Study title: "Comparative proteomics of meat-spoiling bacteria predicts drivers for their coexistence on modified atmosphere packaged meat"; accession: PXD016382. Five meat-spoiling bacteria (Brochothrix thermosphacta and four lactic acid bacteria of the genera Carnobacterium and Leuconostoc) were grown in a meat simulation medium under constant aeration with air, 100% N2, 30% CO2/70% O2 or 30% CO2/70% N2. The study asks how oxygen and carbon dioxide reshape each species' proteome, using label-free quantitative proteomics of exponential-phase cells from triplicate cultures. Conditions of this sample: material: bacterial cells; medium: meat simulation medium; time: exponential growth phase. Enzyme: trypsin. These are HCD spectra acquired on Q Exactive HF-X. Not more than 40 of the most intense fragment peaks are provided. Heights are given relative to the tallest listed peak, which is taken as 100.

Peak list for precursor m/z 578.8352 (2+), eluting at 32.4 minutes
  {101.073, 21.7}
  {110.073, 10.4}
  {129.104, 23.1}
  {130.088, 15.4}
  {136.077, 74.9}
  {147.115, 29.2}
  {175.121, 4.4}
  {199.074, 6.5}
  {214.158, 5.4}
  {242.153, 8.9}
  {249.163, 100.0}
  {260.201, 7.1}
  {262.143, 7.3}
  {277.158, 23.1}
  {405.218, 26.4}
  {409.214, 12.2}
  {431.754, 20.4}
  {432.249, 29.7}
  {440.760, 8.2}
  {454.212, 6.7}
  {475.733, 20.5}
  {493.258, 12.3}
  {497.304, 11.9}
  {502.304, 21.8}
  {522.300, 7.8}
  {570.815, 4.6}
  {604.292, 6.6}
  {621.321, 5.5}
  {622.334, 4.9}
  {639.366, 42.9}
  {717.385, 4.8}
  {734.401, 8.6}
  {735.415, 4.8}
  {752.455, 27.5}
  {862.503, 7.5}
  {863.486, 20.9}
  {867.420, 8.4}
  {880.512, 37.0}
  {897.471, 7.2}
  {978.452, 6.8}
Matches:
1. YIQIHNQIK - very strong
Modifications: none; Monoisotopic mass: 1155.6400 Da; Bonds covered: 7 of 8; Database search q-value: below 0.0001; Observed mass: 1155.656 Da; Order not fixed by the main ion series: N6-Q7
Fragment matches: {"101.073": "Imm-Q", "110.073": "Imm-H", "129.104": "y1-H2O", "130.088": "y1-NH3", "136.077": "Imm-Y", "147.115": "y1", "214.158": "IQ-CO internal", "242.153": "IQ internal", "249.163": "a2", "260.201": "y2", "277.158": "b2", "405.218": "b3", "432.249": "y7-NH3(2+)", "440.760": "y7(2+)", "493.258": "QIHN internal", "497.304": "y8(2+)", "502.304": "y4", "622.334": "y5-NH3", "639.366": "y5", "752.455": "y6", "863.486": "y7-NH3", "880.512": "y7", "897.471": "b7"}